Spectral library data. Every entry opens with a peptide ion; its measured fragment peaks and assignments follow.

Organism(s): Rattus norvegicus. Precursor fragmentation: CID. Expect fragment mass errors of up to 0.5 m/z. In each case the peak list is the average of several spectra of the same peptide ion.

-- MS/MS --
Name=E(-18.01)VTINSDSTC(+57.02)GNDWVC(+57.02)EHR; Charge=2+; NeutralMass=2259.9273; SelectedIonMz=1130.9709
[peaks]
601.40 42 <y4>
602.40 10 <y4 isotope>
700.50 22 <y5>
752.30 9
761.20 46 <y12++>
762.10 7
853.20 8
862.20 13 <y14++>
862.70 8
886.50 100 <y6>
887.50 42 <y6 isotope>
888.60 11
910.40 12
911.30 10
919.20 20 <y15++>
919.70 14
975.80 11 <y16++>
1001.60 18 <y7>
1002.50 8 <y7 isotope>
1017.50 7
1026.30 18 <y17++>
1104.00 8
1105.40 10
1113.40 52
1114.30 53
1115.40 12
1122.40 7
1172.60 26 <y9>
1173.60 14 <y9 isotope>
1315.70 8
1332.60 17 <y10>
1333.60 11 <y10 isotope>
1433.70 13 <y11>
1434.70 9 <y11 isotope>
1503.70 8 <y12-NH3>
1520.70 43 <y12>
1521.70 30 <y12 isotope>
1522.80 14
1635.70 7 <y13>
1722.80 7 <y14>
ID confidence: high

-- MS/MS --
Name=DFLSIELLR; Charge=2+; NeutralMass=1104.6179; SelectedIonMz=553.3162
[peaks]
175.10 7 <y1>
235.10 27 <a2>
263.00 37 <b2>
288.30 19 <y2>
331.10 6
376.10 21 <b3>
401.30 16 <y3>
419.20 9
422.30 7 <y7++>
445.10 11 <b4-H2O>
456.40 6
463.20 19 <b4>
497.20 10
504.90 28
505.40 6
517.10 6
525.70 6
530.40 58 <y4>
531.40 18 <y4 isotope>
534.10 16
535.30 27
536.20 16
537.20 6
540.50 7
541.20 6
543.00 7
544.30 27 <precursor-H2O++>
545.00 7
643.50 38 <y5>
644.50 12 <y5 isotope>
705.40 9 <b6>
730.50 100 <y6>
731.50 36 <y6 isotope>
800.20 8
818.30 14 <b7>
843.60 60 <y7>
844.60 24 <y7 isotope>
913.30 6
931.40 16 <b8>
932.50 7 <b8 isotope>
ID confidence: high